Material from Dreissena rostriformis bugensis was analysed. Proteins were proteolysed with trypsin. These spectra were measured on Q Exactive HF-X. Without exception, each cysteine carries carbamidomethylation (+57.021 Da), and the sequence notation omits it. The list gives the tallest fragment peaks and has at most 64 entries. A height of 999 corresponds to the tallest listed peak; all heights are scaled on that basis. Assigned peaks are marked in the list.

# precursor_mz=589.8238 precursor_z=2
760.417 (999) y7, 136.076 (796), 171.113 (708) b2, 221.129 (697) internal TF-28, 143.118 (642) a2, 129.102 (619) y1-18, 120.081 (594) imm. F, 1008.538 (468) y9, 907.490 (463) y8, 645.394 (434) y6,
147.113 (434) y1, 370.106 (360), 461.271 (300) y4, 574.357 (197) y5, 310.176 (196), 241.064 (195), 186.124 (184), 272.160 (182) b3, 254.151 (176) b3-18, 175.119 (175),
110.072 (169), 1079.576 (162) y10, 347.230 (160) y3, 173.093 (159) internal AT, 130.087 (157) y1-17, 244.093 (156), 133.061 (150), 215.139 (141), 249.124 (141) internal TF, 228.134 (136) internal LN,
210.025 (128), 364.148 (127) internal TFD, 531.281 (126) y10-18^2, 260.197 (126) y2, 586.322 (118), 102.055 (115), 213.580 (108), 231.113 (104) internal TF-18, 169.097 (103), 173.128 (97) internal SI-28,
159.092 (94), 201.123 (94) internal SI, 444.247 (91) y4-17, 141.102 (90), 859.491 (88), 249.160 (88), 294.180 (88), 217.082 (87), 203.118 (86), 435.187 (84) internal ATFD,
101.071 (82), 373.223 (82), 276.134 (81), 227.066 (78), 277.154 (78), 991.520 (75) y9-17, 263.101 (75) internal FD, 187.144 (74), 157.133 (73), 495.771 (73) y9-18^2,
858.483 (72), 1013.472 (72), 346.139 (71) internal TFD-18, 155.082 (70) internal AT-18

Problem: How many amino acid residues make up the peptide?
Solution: 11 residues in total.

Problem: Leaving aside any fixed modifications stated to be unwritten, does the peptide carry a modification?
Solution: No modification to report.

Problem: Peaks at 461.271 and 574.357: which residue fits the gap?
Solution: Measured gap 113.086 versus residue mass 113.084: a match to leucine or isoleucine (L/I).

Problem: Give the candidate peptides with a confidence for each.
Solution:
1) VATFDALNSIK 99%

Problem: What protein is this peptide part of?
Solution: VWFA domain-containing protein (DPMN_108701, A0A9D4QMB7, Dreissena polymorpha), residues 188 to 198.

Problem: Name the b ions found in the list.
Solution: b2 and b3.

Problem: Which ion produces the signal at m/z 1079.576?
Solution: m/z 1079.576: y10, the last 10 residues (ATFDALNSIK), charge 1+.